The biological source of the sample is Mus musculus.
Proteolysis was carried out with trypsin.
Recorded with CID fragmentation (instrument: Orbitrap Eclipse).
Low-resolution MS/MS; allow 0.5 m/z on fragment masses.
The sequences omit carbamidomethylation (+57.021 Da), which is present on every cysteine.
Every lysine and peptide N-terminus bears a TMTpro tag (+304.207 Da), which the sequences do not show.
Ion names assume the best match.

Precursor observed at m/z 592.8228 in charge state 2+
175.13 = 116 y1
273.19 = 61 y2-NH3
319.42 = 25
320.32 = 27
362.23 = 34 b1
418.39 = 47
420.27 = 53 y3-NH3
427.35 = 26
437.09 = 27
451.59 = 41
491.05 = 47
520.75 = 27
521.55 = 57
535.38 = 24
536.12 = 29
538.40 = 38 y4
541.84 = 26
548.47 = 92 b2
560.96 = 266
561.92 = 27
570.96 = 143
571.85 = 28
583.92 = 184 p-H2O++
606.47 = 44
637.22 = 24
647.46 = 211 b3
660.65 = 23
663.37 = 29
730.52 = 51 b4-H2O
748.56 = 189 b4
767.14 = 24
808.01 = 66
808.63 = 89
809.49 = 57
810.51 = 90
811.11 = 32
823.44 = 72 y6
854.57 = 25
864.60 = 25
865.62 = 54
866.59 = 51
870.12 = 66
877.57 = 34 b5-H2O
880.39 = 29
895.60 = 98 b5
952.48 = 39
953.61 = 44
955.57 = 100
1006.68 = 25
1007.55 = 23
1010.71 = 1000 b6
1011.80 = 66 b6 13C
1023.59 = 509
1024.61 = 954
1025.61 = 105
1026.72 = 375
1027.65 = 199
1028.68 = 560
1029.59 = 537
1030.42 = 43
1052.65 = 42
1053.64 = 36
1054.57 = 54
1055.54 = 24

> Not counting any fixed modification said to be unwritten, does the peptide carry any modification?
No modification to report.

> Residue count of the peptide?
The peptide has 7 residues.

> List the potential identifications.
GWVTFDR
Match confidence: 0.99

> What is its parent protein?
Serrate RNA effector molecule homolog (Srrt, Q99MR6), residues 464 to 470.

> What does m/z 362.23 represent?
m/z: 362.23 | Ion: b1 | Description: the first residue (G), charge 1+

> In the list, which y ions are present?
y1, y4 and y6.